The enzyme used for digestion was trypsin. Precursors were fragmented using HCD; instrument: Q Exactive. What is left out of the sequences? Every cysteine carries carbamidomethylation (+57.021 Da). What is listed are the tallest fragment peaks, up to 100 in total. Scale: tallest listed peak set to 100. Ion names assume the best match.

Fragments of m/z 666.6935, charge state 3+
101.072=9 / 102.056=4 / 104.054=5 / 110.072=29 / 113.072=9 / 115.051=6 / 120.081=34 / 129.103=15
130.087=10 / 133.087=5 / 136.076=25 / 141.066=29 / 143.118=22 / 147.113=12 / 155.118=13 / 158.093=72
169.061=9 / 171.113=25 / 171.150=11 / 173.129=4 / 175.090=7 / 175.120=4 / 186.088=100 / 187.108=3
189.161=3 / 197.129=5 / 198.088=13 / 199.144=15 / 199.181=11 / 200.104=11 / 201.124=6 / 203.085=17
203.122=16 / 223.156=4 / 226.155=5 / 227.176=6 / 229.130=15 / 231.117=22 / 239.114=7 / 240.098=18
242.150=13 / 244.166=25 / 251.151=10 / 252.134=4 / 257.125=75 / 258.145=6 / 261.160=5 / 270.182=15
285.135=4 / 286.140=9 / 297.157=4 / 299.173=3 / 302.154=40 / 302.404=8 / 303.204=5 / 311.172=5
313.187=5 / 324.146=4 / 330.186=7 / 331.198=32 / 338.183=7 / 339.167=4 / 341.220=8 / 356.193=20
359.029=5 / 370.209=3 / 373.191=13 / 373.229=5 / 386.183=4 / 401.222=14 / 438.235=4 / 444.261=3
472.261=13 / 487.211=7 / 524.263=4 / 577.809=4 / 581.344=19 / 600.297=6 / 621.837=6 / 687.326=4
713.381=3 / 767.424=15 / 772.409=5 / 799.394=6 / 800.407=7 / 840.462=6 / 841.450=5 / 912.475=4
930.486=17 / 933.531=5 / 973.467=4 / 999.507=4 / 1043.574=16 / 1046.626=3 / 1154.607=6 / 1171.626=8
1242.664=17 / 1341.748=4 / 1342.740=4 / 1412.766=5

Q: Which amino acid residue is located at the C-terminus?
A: Lysine (K)

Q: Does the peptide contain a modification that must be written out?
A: No, there is none to report.

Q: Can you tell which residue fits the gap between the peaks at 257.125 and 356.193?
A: Taking the difference yields 99.068, in agreement with valine (V), residue mass 99.068.

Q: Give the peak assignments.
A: y1 +K at 147.113, y2 +P at 244.166, y3 +S at 331.198, y5 +HI at 581.344, y6 +W at 767.424, y7 +Y at 930.486, y8 +L at 1043.574, y9 +Q at 1171.626, y10 +A at 1242.664, y10++ at 621.837, y12 +AV at 1412.766, y13++ +M at 772.409, b2 +NA at 186.088, b3 +A at 257.125, b4 +V at 356.193, y1-H2O at 129.103, y1-NH3 at 130.087, y2-H2O at 226.155, y3-H2O at 313.187, y7-H2O at 912.475, y9-NH3 at 1154.607, y9-NH3++ at 577.809, b2-NH3 at 169.061, b3-H2O at 239.114, b3-NH3 at 240.098, b4-H2O at 338.183, b4-NH3 at 339.167, b5-NH3 at 438.235, a2 at 158.093, a3 at 229.130, internal AV-CO at 143.118, internal AV at 171.113, internal VV-CO at 171.150, internal IS-CO at 173.129, internal MA-CO at 175.090, internal VV at 199.144, internal AQ at 200.104, internal IS at 201.124, internal MA at 203.085, internal VM-CO at 203.122, internal HI-CO at 223.156, internal VM at 231.117, internal QL at 242.150, internal HI at 251.151, internal AVV at 270.182, internal VAQ at 299.173, internal VMA at 302.154, internal WH at 324.146, internal VVM at 330.186, internal AAVV at 341.220, internal AVAQ at 370.209, internal MAVA at 373.191, internal AVVM at 401.222, internal YWH at 487.211, internal WHIS at 524.263, internal LYWH at 600.297, imm Q at 101.072, imm M at 104.054, imm H at 110.072, imm Y at 136.076

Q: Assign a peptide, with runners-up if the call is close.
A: NAAVVMAVAQLYWHISPK
How sure: high
Runners-up: n/a

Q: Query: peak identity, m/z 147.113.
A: m/z 147.113, ion y1, the last residue (K), charge 1+.